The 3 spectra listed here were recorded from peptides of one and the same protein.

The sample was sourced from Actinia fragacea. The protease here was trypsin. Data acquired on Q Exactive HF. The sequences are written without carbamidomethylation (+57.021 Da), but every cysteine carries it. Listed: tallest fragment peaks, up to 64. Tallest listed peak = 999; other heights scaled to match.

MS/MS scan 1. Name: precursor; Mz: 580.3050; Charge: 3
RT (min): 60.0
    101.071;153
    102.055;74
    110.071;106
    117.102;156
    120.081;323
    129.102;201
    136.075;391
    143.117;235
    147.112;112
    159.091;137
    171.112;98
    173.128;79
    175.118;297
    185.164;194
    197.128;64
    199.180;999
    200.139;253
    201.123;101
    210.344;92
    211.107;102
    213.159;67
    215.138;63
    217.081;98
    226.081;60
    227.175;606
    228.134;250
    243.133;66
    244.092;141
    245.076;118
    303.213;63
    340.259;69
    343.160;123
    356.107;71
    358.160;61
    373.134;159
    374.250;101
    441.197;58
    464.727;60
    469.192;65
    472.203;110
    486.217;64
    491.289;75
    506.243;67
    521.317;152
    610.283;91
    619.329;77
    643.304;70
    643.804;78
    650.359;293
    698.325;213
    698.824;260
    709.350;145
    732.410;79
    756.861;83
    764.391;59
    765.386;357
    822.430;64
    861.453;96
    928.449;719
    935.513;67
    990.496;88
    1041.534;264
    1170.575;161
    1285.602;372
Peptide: ILVQDEIYDEFAKR (confidence 0.99)
Fragment assignments:
199.180 a2+
928.449 y7+
227.175 b2+
136.075 immonium Y
1285.602 y10+
765.386 y6+
120.081 immonium F
175.118 y1+
650.359 y5+
1041.534 y8+
698.824 y11-NH3++
200.139 int(AK)
228.134 int(VQ)
698.325 y11-H2O++
185.164 int(LV-CO)
1170.575 y9+
373.134 int(QDE)
101.071 immonium Q
521.317 y4+
244.092 int(QD)
343.160 int(VQD)
245.076 int(DE)
472.203 int(VQDE)
374.250 y3+
217.081 int(DE-CO)
756.861 y12++
643.804 y10++ M+1
102.055 immonium E
643.304 y10++
213.159 int(LV)
243.133 int(EI)
486.217 int(QDEI)
215.138 int(EI-CO)
303.213 y2+
358.160 int(DEI)
464.727 y7++

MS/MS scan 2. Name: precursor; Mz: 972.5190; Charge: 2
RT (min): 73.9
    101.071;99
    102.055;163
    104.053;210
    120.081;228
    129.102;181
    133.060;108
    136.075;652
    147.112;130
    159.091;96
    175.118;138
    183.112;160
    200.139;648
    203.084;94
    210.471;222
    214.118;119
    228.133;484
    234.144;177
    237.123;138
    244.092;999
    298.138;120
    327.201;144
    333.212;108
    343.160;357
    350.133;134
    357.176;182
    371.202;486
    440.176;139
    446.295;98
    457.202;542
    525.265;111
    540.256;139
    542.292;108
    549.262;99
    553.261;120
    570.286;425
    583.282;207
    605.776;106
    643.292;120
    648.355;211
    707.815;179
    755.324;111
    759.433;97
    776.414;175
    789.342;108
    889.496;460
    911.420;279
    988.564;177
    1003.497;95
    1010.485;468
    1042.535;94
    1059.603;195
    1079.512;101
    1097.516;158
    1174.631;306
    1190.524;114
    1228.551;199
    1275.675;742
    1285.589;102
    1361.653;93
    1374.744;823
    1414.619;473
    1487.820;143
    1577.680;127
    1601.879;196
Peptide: DQVNIVTDAVLQSDLVSK (confidence 0.99)
Fragment assignments:
244.092 b2+
1374.744 y13+
1275.675 y12+
200.139 int(QV-CO)
457.202 b4+
228.133 int(QV)
889.496 y8+
570.286 b5+
343.160 b3+
1174.631 y11+
648.355 y6+
1601.879 y15+
1059.603 y10+
129.102 y1-H2O+
234.144 y2+
988.564 y9+
776.414 y7+
327.201 int(VNI)
1487.820 y14+
440.176 b4-NH3+
147.112 y1+
553.261 b5-NH3+
214.118 int(VN)
333.212 y3+
542.292 a5+
101.071 immonium Q
446.295 y4+

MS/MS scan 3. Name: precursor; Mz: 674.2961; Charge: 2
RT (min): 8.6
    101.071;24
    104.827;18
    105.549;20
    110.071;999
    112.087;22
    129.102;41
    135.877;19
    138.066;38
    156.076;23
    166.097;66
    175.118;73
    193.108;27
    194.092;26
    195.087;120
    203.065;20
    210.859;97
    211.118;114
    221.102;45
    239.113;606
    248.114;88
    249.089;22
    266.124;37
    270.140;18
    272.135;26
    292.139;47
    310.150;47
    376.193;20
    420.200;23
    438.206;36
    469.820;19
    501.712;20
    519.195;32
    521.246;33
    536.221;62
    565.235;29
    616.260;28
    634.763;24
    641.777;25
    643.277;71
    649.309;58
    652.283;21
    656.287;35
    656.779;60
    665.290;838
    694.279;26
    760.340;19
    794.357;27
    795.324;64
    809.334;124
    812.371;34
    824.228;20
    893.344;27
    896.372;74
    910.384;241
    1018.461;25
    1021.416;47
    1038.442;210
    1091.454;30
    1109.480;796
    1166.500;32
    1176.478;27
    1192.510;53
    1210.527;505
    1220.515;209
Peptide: HTAQTCICSNR (confidence 0.99)
Fragment assignments:
110.071 immonium H
665.290 precursor-H2O++
1109.480 y9+
239.113 b2+
1210.527 y10+
910.384 y7+
1038.442 y8+
809.334 y6+
211.118 a2+
175.118 y1+
536.221 y4+
649.309 y5+
1192.510 y10-H2O+
292.139 b3-H2O+
310.150 b3+
1021.416 y8-NH3+
221.102 b2-H2O+
438.206 b4+
812.371 b7+
521.246 b5-H2O+
519.195 y4-NH3+
794.357 b7-H2O+
272.135 y2-NH3+
101.071 immonium Q
420.200 b4-H2O+
112.087 immonium R-NH3
376.193 y3+

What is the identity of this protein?
Succinate-semialdehyde dehydrogenase (LOC116301406, A0A6P8IHX6, Actinia tenebrosa).

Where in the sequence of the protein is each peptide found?
DQVNIVTDAVLQSDLVSK (222-239), HTAQTCICSNR (295-305), ILVQDEIYDEFAKR (306-319).

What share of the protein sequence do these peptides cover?
The peptides cover 43 of the 497 residues, i.e. 9%.